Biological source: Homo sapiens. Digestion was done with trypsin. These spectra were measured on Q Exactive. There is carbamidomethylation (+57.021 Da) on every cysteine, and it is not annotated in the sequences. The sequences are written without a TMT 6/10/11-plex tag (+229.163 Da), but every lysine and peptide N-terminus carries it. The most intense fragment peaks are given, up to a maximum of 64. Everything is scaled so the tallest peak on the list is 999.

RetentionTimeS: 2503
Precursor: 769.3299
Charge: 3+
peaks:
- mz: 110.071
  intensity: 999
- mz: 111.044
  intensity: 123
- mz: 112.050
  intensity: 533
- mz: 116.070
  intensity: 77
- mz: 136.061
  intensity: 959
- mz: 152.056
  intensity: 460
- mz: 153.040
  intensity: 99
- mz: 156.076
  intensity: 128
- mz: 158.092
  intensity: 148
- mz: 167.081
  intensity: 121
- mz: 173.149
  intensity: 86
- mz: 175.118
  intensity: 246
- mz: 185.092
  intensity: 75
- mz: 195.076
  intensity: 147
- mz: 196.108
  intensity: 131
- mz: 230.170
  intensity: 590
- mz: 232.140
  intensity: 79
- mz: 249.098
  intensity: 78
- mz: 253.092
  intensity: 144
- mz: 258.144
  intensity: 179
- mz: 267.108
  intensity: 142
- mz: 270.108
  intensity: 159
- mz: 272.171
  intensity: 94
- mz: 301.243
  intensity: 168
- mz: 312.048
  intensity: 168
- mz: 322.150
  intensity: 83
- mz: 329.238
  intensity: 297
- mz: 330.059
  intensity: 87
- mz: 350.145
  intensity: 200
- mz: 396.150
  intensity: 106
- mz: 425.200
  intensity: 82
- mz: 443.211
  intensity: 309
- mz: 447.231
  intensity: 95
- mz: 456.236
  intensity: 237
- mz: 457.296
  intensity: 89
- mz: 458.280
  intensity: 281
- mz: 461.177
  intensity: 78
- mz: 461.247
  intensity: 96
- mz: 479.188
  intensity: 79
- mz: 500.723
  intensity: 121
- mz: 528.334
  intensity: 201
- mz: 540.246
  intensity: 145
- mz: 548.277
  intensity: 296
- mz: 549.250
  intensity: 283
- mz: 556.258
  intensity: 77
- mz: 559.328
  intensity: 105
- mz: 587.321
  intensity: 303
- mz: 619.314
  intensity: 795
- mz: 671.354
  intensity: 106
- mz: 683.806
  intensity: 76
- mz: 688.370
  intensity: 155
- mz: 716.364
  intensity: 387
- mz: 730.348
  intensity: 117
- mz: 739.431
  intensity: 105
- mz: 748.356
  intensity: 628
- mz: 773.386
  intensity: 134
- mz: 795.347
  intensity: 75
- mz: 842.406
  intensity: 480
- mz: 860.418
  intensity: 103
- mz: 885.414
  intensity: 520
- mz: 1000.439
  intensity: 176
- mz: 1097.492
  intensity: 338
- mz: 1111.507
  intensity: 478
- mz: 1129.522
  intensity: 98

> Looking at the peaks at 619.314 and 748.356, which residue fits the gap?
Delta = 129.042; match: glutamate (E) (residue mass 129.043).

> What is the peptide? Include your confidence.
VEEEGS[+79.9663]PGDPDHEASTQGR
Confidence in the match: 99%

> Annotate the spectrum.
175.118 [y1+] | 232.140 [y2+] | 461.247 [y4+] | 548.277 [y5+] | 619.314 [y6+] | 748.356 [y7+] | 885.414 [y8+] | 443.211 [y8++] | 1000.439 [y9+] | 500.723 [y9++] | 1097.492 [y10+] | 549.250 [y10++] | 683.806 [y13++] | 329.238 [b1+] | 458.280 [b2+] | 587.321 [b3+] | 716.364 [b4+] | 773.386 [b5+] | 158.092 [y1-NH3+] | 730.348 [y7-H2O+] | 540.246 [y10-H2O++] | 842.406 [b6-H3PO4+] | 1111.507 [b9-H3PO4+] | 795.347 [b13-H3PO4++] | 301.243 [a1+] | 559.328 [a3+] | 688.370 [a4+] | 249.098 [int(HE-H2O)] | 253.092 [int(DH)] | 267.108 [int(HE)] | 270.108 [int(PGD)] | 350.145 [int(PDH)] | 479.188 [int(PDHE)] | 110.071 [Imm-H] | 230.170 [intact tag]

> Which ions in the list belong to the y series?
y1, y2, y4, y5, y6, y7, y8, y9, y10 and y13.

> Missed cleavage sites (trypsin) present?
None.

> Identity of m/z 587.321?
For m/z 587.321, the assignment is b3+: the first 3 residues (VEE), charge 1+.

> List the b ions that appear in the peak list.
b1, b2, b3, b4 and b5.